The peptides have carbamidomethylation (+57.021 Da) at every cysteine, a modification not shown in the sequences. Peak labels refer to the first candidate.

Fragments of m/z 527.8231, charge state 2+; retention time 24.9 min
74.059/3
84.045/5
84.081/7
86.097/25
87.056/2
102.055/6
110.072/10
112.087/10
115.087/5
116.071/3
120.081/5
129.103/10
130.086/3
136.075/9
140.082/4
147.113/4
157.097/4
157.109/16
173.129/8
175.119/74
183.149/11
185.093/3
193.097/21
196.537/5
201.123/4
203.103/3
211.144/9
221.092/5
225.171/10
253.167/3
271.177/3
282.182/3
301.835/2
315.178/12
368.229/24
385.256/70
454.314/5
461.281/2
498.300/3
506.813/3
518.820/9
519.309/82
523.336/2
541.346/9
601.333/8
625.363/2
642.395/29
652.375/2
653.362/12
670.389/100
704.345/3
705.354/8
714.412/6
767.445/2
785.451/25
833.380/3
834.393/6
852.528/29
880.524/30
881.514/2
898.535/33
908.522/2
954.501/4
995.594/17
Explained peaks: {"670.39": "b6", "519.31": "prec-NH3^2", "175.12": "y1", "385.26": "y3", "898.54": "y8", "880.52": "b8", "642.40": "a6", "852.53": "a8", "785.45": "y7", "86.10": "immonium L/I", "368.23": "y3-NH3", "157.11": "y1-H2O", "653.36": "b6-NH3", "183.15": "int(PL-CO)", "112.09": "immonium R-NH3", "518.82": "prec-H2O^2", "211.14": "int(PL)", "541.35": "b5", "601.33": "y5", "173.13": "int(LS-CO)", "102.06": "immonium E", "714.41": "y6", "84.05": "immonium E-H2O", "454.31": "b4", "201.12": "int(LS)", "271.18": "b5^2", "253.17": "b2-NH3", "652.38": "b6-H2O", "881.51": "y8-NH3", "523.34": "b5-H2O", "767.45": "b7"}
Interpretation: RIALSEPLR, 99%
Monoisotopic mass: 1053.6295 Da
Precursor mass error: +2.1 ppm
Backbone bonds with an ion: 8 of 8
Neutral mass: 1053.632 Da

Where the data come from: Sample from Sordaria macrospora. Conditions of this sample: strain: R19027 (wild type); genotype: wild type; genome: PRJNA391581; material: mycelium; time: 7 days; medium: BMM liquid medium; method: trypsin digestion, pH 8. The peptides come from proteins digested with trypsin.